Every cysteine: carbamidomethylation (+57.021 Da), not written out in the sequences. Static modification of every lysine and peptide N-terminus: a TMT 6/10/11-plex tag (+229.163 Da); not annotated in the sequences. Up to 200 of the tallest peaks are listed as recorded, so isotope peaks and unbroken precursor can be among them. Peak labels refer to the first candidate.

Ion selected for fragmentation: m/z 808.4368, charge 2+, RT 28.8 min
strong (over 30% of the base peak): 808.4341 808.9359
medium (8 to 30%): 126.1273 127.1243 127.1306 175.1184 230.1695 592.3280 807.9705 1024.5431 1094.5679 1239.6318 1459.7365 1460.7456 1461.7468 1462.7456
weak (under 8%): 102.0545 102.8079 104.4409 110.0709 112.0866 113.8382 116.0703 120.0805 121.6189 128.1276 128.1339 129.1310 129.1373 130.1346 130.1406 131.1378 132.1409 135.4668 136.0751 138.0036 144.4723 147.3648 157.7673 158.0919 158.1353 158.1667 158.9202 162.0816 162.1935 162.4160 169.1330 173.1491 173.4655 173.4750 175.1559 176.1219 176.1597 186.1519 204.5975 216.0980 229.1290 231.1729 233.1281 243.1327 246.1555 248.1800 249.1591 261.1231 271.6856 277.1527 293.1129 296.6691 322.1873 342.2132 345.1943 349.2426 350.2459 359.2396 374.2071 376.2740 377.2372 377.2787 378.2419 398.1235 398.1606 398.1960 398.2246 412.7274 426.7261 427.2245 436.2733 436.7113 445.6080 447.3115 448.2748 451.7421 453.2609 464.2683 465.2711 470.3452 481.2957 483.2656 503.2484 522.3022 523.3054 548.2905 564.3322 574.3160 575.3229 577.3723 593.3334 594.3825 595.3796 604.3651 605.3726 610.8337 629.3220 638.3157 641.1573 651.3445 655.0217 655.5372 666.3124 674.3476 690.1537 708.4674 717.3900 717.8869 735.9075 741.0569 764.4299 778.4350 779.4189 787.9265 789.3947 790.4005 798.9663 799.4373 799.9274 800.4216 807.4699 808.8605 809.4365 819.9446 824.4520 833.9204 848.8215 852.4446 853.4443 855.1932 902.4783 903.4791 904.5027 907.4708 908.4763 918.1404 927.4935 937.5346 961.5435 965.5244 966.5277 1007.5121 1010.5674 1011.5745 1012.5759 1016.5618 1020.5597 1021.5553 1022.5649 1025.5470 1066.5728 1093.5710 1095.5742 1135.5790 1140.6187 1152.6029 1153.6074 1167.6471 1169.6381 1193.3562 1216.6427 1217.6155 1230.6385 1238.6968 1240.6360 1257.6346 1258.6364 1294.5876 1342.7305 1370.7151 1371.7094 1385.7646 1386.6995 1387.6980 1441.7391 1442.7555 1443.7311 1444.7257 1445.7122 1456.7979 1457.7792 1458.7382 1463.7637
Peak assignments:
102.0545 → immonium E
112.0866 → immonium R-NH3
120.0805 → immonium F
126.1273 → reporter
127.1243 → reporter
127.1306 → reporter
128.1276 → reporter
128.1339 → reporter
129.1310 → reporter
129.1373 → reporter
130.1346 → reporter
130.1406 → reporter
131.1378 → reporter
132.1409 → reporter 13C
136.0751 → immonium Y
158.0919 → y1-NH3
175.1184 → y1
176.1219 → y1 13C
216.0980 → internal-SQ
229.1290 → y2-NH3
230.1695 → whole tag
231.1729 → whole tag 13C
233.1281 → internal-PY-CO
243.1327 → internal-LE
246.1555 → y2
249.1591 → internal-YL-CO
261.1231 → internal-PY
277.1527 → internal-YL
293.1129 → internal-EY
342.2132 → y3-NH3
349.2426 → a1
350.2459 → a1 13C
359.2396 → y3
374.2071 → y6-NH3 2+
377.2372 → b1
378.2419 → b1 13C
436.2733 → a2
464.2683 → b2
465.2711 → b2 13C
503.2484 → internal-PYLE
522.3022 → y4
523.3054 → y4 13C
564.3322 → a3
574.3160 → b3-H2O
575.3229 → b3-H2O 13C
592.3280 → b3
593.3334 → b3 13C
651.3445 → y5
666.3124 → internal-PYLEY
764.4299 → y6
799.4373 → precursor-H2O 2+
799.9274 → precursor-NH3 2+
808.4341 → precursor 2+
808.9359 → precursor 2+ 13C
809.4365 → precursor 2+ 13C2
824.4520 → a5
852.4446 → b5
853.4443 → b5 13C
927.4935 → y7
937.5346 → a6
965.5244 → b6
966.5277 → b6 13C
1007.5121 → y8-NH3
1024.5431 → y8
1025.5470 → y8 13C
1066.5728 → a7
1094.5679 → b7
1095.5742 → b7 13C
1135.5790 → y9-NH3
1152.6029 → y9
1153.6074 → y9 13C
1239.6318 → y10
1240.6360 → y10 13C
1257.6346 → b8
1258.6364 → b8 13C
1370.7151 → b9
1371.7094 → b9 13C
Peptide: FSQPYLEYIAR - 99%
Mods: only the fixed ones; Chemical formula: C74[13C]4H115N16[15N]O20; Error: -1.1 ppm; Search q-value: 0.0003; Protein: Uroporphyrinogen decarboxylase (CTHT_0053660, G0SBI1); Protein positions: 232-242; Taxon: Chaetomium thermophilum; Residues the ladder does not order: none

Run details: Derived from Thermochaetoides thermophila. Recorded for this sample: strain: CGMCC 3.17990; material: mycelium; medium: CCM medium; time: 3 days growth; temperature: 30, 50 and 55 °C mixed in one TMT set; fraction: 17. enzyme=trypsin. Spectra were acquired by HCD fragmentation; the instrument was Q Exactive Plus.